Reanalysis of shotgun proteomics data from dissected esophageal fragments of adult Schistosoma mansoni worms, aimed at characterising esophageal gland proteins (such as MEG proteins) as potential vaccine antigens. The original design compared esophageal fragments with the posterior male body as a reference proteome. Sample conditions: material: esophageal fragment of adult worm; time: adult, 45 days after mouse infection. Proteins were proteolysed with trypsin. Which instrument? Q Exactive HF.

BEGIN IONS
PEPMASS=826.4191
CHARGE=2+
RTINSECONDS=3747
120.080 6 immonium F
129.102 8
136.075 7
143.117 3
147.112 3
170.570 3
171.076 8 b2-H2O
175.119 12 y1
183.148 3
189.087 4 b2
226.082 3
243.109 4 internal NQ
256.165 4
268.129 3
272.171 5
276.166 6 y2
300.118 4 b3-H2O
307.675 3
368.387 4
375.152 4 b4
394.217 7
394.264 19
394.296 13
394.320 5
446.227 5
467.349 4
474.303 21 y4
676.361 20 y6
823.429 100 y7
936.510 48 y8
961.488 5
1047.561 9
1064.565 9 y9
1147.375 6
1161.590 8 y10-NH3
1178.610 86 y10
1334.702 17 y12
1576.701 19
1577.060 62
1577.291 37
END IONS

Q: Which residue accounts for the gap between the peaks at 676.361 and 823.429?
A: With a residue mass of 147.068, phenylalanine (F) matches the gap of 147.068.

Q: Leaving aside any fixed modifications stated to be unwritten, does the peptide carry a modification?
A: None.

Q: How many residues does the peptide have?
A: Its length is 15 residues.

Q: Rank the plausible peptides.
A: TSEGVNQLFSDVVTR
Conf.: 99%
Next best: none

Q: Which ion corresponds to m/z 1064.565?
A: At m/z 1064.565 the ion is y9, which denotes the last 9 residues (QLFSDVVTR), charge 1+.

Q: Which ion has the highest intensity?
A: mz=823.429; ion=y7; description=the last 7 residues (FSDVVTR), charge 1+

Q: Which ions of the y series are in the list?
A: y1, y2, y4, y6, y7, y8, y9, y10 and y12.